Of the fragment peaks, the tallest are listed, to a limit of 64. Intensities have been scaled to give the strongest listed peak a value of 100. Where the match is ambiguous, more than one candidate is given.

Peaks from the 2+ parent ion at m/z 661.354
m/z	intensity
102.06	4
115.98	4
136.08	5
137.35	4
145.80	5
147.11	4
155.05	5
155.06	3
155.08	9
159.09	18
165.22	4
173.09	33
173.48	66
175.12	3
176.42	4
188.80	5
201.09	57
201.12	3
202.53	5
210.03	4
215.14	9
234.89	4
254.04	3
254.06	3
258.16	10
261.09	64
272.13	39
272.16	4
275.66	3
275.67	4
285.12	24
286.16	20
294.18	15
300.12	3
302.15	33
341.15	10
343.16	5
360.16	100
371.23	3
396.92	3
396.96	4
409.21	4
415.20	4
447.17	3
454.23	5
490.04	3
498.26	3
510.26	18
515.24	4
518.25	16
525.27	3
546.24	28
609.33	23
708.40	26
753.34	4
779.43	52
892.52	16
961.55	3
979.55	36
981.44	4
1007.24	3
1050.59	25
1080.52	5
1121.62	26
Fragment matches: 147.11 (y1), 294.18 (y2), 409.21 (y3), 510.26 (y4), 609.33 (y5), 708.40 (y6), 779.43 (y7), 892.52 (y8), 979.55 (y9), 1050.59 (y10), 1121.62 (y11), 201.09 (b2), 272.13 (b3), 343.16 (b4), 525.27 (b6-H2O), 173.09 (a2), 201.12 (internal SI), 272.16 (internal ASI), 371.23 (internal SIAV), 102.06 (immonium E)
Best hit: AEAASIAVVTDFK 0.99
Modifications: none
Molecular formula: C59H96N14O20
Matched intensity: 43%
From protein: Large ribosomal subunit protein uL10 (rplJ, Q727C9)
Position in protein: 17-29
Organism: Nitratidesulfovibrio vulgaris

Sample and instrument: The sample under study is from Nitratidesulfovibrio vulgaris str. Hildenborough. Conditions of this sample: strain: Hildenborough DSM 644; material: whole cell pellet; treatment: no sulfamethoxazole; dose: 0 µM; medium: hydrogen, acetate, sulfate; time: day 31, late stationary phase; extract: tryptic digest of crude extract. The peptides result from digestion with trypsin. The measurements used Orbitrap Fusion as the mass spectrometer and HCD for fragmentation.